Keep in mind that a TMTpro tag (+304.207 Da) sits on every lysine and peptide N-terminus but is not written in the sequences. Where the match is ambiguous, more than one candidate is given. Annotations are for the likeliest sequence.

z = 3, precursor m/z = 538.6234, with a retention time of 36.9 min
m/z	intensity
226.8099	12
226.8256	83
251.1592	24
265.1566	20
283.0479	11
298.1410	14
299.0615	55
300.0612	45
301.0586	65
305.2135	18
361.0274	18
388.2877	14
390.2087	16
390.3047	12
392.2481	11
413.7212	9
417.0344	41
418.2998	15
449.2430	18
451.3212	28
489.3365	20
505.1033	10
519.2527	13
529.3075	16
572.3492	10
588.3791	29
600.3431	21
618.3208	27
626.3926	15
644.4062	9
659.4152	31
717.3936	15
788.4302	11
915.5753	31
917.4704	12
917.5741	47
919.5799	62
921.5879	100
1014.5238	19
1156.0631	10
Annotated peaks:
b(2)(2+)	265.1566
internal-APE	298.1410
intact tag	305.2135
y(4)	390.2087
b(1)	392.2481
b(5)(2+)	413.7212
b(6)(2+)	449.2430
y(5)	519.2527
b(2)	529.3075
a(3)	572.3492
b(3)	600.3431
y(6)	618.3208
y(7)	717.3936
y(8)	788.4302
y(9)	917.4704
y(10)	1014.5238
Proposed sequence: SHAPEAVVEGASR 99%
Modifications: only the fixed ones; Calculated mass: 1612.8494 Da; Mass error: -0.6 ppm; Matched intensity: 24%; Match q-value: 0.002; Observed mass: 1612.848 Da; Peptide ends: one end was not made by the enzyme; Order not shown by the fragments: G10-R13

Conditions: Cleaved with trypsin. Analysis was carried out on Orbitrap Fusion Lumos.